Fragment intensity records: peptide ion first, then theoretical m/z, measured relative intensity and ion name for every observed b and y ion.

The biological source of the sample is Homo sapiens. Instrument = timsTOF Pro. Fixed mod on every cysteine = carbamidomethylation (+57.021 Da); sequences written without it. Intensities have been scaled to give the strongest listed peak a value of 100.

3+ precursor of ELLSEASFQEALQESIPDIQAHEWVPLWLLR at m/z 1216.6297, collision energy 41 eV
356.218 68 b3
401.287 82 y3
572.293 90 b5
643.330 58 b6
730.362 8 b7
774.428 55 y12++
797.503 56 y6
877.430 62 b8
896.572 69 y7
937.010 30 y15++
1037.068 55 y17++
1134.531 34 b10
1222.160 100 y20++
1322.200 62 y22++
1386.229 70 y23++
1426.193 71 b25++

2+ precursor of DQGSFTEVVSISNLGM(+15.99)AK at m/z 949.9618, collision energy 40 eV
301.114 77 b3
365.185 85 y3
388.146 54 b4
422.207 43 y4
535.215 46 b5
535.291 47 y5
636.262 96 b6
649.334 20 y6
736.366 65 y7
765.305 100 b7
849.450 50 y8
864.373 72 b8
936.482 47 y9
963.442 62 b9
1035.550 75 y10
1050.474 33 b10
1134.619 25 y11
1163.558 25 b11
1263.661 33 y12

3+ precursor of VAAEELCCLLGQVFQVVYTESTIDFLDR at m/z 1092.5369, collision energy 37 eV
500.235 49 b5
550.298 59 y4
613.319 54 b6
665.325 38 y5
729.859 100 y12++
773.350 58 b7
778.409 32 y6
779.393 67 y13++
879.457 52 y7
966.489 61 y8
1046.464 44 b9
1095.532 43 y9
1159.549 19 b10
1196.579 33 y10
1359.643 24 y11

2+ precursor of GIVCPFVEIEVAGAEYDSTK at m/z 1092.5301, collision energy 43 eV
430.212 55 b4
613.283 75 y5
742.325 100 y6
773.401 42 b7
813.362 35 y7
870.384 73 y8
902.444 69 b8
941.421 28 y9
1015.528 8 b9
1040.490 86 y10
1144.571 46 b10
1169.532 15 y11
1282.616 54 y12
1314.676 43 b12
1411.659 61 y13
1442.735 50 b14

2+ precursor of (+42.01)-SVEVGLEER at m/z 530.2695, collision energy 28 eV
229.118 25 b2
304.162 100 y2
358.161 44 b3
433.204 28 y3
457.229 61 b4
514.251 63 b5
546.288 41 y4
627.335 14 b6
756.377 35 b7
885.420 36 b8

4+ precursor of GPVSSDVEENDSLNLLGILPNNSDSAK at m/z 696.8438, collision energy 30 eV
416.693 72 y8++
473.235 73 y9++
529.777 66 y10++
671.372 90 y13++
832.380 57 y8
945.464 100 y9
1058.548 17 y10

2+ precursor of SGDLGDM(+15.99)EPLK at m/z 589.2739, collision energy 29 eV
260.088 74 b3
260.197 38 y2
357.250 49 y3
430.193 53 b5
486.292 57 y4
545.220 41 b6
633.328 49 y5
748.355 58 y6
805.376 100 y7
821.298 36 b8
918.460 32 y8
1031.435 14 b10
1033.487 26 y9
1090.509 16 y10